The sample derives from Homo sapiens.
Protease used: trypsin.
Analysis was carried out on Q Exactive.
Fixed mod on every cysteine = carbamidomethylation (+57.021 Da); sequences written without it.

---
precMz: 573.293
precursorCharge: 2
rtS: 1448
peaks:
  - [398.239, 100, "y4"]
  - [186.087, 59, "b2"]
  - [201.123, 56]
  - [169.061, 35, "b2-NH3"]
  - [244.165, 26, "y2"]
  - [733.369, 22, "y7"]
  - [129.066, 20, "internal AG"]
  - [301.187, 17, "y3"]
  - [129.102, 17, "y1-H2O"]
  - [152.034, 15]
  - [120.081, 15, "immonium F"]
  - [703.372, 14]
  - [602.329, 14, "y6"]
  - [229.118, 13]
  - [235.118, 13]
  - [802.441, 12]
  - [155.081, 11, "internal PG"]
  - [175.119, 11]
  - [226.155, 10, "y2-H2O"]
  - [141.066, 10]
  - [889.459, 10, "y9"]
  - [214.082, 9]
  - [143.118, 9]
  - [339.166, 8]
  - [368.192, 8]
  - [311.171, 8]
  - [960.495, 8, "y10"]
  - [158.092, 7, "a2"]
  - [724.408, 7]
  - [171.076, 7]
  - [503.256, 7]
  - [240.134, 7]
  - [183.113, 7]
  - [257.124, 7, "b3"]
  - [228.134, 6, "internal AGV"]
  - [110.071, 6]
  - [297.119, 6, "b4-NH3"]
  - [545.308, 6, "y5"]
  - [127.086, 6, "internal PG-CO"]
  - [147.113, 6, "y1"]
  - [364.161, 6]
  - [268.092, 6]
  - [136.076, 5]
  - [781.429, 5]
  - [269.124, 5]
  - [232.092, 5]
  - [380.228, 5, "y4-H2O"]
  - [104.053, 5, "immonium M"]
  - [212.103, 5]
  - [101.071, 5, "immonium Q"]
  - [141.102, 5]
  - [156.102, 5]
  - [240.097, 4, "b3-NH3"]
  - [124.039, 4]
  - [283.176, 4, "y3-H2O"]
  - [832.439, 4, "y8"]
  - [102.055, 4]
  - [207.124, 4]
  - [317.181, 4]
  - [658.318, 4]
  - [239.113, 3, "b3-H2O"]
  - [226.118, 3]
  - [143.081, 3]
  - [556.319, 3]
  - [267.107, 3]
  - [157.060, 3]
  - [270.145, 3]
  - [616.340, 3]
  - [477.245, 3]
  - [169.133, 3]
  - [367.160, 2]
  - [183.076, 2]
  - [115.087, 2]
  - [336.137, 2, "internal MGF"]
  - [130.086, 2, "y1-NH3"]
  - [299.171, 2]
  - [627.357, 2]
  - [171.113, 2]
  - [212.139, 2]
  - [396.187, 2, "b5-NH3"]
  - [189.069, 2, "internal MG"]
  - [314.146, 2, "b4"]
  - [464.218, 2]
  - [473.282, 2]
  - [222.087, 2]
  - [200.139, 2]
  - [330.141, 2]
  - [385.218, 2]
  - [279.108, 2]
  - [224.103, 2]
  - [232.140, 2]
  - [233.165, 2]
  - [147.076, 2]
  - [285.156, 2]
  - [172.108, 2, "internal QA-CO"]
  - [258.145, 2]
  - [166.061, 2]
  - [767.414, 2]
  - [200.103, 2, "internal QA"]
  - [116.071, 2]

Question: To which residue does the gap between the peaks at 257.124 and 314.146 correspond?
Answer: gap=57.022; residue=glycine (G); residue mass=57.021

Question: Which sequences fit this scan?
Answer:
  GQAGVMGFPGPK, 99%

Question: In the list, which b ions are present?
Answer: b2, b3 and b4.

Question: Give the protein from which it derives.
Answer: Collagen alpha-1(I) chain (COL1A1, P02452), residues 575 to 586.

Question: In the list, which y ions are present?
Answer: y1, y2, y3, y4, y5, y6, y7, y8, y9 and y10.

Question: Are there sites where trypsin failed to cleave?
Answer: None.